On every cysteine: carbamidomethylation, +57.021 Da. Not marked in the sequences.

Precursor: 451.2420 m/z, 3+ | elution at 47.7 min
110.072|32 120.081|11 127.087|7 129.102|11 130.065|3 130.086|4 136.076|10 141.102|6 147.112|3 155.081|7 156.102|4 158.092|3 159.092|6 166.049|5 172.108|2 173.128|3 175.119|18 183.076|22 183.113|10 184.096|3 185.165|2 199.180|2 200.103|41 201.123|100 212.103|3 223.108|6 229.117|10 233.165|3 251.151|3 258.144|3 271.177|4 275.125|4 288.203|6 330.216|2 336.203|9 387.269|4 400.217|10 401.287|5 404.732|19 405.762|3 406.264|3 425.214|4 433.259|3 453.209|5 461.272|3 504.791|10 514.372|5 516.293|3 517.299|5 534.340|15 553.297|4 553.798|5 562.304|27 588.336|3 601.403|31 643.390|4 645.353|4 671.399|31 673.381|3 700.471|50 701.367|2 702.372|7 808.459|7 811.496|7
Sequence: DLDSLHHFVLR
Match confidence: secure
Other contenders: -
Modifications: none; Monoisotopic mass: 1350.7044 Da; Bond coverage: 9 of 10; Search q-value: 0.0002; From protein: protein disulfide-isomerase (TXNDC5, A0ABI7XHH0)
Peak identities: 175.119 -> y1 +R, 288.203 -> y2 +L, 387.269 -> y3 +V, 534.340 -> y4 +F, 671.399 -> y5 +H, 336.203 -> y5^2, 808.459 -> y6 +H, 404.732 -> y6^2, 461.272 -> y7^2 +L, 504.791 -> y8^2 +S, 562.304 -> y9^2 +D, 229.117 -> b2 +DL, 158.092 -> y1-NH3, 271.177 -> y2-NH3, 553.297 -> y9-H2O^2, 201.123 -> a2, 251.151 -> internal-LH, 275.125 -> internal-HH, 453.209 -> internal-DSLH, 110.072 -> immonium H, 120.081 -> immonium F
Looks chimeric with: AQVSLLIR, 2+, precursor 450.29. Ions: 200.103 -> b2, 401.287 -> y3, 514.372 -> y4, 601.403 -> y5, 700.471 -> y6

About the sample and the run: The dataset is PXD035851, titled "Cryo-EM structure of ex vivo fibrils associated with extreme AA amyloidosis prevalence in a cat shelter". Organism(s): Felis catus. The sample: strain: domestic short hair; material: kidney; health: AA amyloidosis with renal failure; setting: animal shelter. Enzyme: trypsin. Acquisition details: instrument Q Exactive, fragmentation HCD.